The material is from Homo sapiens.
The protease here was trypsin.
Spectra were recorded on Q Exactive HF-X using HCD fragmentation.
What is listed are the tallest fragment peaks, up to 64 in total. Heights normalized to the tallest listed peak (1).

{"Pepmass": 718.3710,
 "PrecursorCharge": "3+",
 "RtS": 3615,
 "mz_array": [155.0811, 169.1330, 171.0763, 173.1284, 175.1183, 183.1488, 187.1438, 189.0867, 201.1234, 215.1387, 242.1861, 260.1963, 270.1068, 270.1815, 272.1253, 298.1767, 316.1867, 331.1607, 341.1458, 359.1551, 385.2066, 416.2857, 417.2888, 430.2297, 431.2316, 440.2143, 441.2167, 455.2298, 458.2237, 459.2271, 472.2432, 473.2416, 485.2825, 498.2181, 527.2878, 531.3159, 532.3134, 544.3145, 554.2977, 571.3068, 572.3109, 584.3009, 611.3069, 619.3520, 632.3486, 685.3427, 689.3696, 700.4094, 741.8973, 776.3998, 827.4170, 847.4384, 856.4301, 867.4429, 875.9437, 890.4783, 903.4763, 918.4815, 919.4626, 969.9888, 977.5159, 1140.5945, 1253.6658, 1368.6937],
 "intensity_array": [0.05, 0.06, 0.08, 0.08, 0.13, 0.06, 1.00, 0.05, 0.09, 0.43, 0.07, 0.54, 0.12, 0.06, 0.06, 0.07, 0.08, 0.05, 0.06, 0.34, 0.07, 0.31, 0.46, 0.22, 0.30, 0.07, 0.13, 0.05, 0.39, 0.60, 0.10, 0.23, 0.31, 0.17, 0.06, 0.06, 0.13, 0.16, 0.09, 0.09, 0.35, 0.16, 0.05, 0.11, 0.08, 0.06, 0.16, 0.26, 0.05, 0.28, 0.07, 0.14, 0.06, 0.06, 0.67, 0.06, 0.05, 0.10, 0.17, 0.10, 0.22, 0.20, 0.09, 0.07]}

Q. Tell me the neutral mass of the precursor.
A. A neutral mass of 2152.091 Da follows from (m/z − 1.00728) × 3.

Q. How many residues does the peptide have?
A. 21 amino acid residues.

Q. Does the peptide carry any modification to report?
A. No, none.

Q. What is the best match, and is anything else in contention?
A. TLTSPGDLDIYSGDKVGSSLK, probability 99%

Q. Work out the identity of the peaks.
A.
a2: 187.1438
b2: 215.1387
y2-18: 242.1861
y2: 260.1963
PGD internal: 270.1068
b3-18: 298.1767
b3: 316.1867
VGSS internal: 331.1607
b4-18: 385.2066
PGDLD internal: 498.2181
y16(2+): 827.4170
y17-17(2+): 867.4429
y17(2+): 875.9437
y9: 890.4783
y18(2+): 919.4626
y19(2+): 969.9888
y10: 977.5159
y11: 1140.5945
y12: 1253.6658
y13: 1368.6937

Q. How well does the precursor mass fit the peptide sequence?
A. The calculated m/z comes out at 718.3706, for an error of +0.6 ppm.

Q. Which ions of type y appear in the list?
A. y2, y9, y10, y11, y12, y13, y16, y17, y18 and y19.

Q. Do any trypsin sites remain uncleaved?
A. The sequence shows 1: after K15.

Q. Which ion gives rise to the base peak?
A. m/z 187.1438: a2, the first 2 residues (TL), charge 1+, minus CO.